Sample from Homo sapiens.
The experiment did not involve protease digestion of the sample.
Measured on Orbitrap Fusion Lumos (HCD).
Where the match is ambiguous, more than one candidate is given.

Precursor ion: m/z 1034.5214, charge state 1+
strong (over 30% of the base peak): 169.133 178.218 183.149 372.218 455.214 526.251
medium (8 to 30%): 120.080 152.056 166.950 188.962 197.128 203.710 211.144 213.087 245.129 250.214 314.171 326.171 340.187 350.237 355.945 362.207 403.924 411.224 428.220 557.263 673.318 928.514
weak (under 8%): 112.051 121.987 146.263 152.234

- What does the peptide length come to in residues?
  9 residues long.

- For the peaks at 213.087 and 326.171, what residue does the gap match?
  Between the peaks lies a gap of 113.084, matching leucine or isoleucine (L/I), for which the residue mass is 113.084.

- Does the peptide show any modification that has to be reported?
  Nope.

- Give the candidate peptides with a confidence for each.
  DPLEAFPVF (confidence 99%)

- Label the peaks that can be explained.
  526.251 b5, 455.214 b4, 326.171 b3, 340.187 int PLE, 411.224 int PLEA, 362.207 y3, 673.318 b6, 213.087 b2, 314.171 int LEA, 120.080 immonium F

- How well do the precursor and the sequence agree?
  The mass error is +2.0 ppm, as the calculated m/z is 1034.5193.